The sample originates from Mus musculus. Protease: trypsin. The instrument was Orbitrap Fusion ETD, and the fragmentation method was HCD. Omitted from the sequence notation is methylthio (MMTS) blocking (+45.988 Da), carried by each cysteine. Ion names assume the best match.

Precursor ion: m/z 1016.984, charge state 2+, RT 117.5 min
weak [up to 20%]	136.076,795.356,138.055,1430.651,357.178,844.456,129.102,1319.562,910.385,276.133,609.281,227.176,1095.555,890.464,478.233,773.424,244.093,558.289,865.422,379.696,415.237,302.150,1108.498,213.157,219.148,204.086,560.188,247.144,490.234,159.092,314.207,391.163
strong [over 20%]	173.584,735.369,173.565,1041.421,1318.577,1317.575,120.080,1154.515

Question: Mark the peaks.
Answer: y8 1041.421, y10 13C 1318.577, y10 1317.575, immonium F 120.080, y9 1154.515, immonium Y 136.076, y6 795.356, y11 1430.651, int(QDL) 357.178, y1-H2O 129.102, y7 910.385, y5 609.281, y4 478.233, a2 219.148, b2 247.144, b4 490.234, immonium W 159.092, int(FQD) 391.163

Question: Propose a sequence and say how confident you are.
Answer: VFQDLLYLMDWMAEMK - confident